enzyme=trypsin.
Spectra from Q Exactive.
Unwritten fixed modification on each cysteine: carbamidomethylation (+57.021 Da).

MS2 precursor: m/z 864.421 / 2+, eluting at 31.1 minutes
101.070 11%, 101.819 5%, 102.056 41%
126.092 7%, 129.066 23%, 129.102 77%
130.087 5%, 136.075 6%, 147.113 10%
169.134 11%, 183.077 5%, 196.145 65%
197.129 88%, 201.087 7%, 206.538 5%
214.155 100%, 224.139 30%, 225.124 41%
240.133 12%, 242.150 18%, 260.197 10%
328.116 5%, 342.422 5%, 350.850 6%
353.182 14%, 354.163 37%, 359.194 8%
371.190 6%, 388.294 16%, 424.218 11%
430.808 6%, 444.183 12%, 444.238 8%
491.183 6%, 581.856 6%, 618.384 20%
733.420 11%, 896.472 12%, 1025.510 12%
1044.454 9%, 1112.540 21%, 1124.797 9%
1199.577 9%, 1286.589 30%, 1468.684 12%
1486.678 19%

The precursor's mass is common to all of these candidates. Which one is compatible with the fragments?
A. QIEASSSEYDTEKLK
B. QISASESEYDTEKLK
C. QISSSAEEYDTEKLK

The answer is A. Looking at matched b and y ions, we get 13 for A, 10 for B and 9 for C.

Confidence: firm
Fragment assignments: a(1)+ at 101.070 | imm(E) at 102.056 | y(1)-H2O+ at 129.102 | y(1)-NH3+ at 130.087 | imm(Y) at 136.075 | y(1)+ at 147.113 | int(EA-H2O) at 183.077 | int(EA) at 201.087 | a(2)+ at 214.155 | b(2)-H2O+ at 224.139 | b(2)-NH3+ at 225.124 | b(2)+ at 242.150 | y(2)+ at 260.197 | b(3)-H2O+ at 353.182 | b(3)-NH3+ at 354.163 | int(TEK) at 359.194 | b(3)+ at 371.190 | y(3)+ at 388.294 | b(4)-H2O+ at 424.218 | y(5)+ at 618.384 | y(6)+ at 733.420 | y(7)+ at 896.472 | y(8)+ at 1025.510 | y(9)+ at 1112.540 | y(10)+ at 1199.577 | y(11)+ at 1286.589 | y(13)-H2O+ at 1468.684 | y(13)+ at 1486.678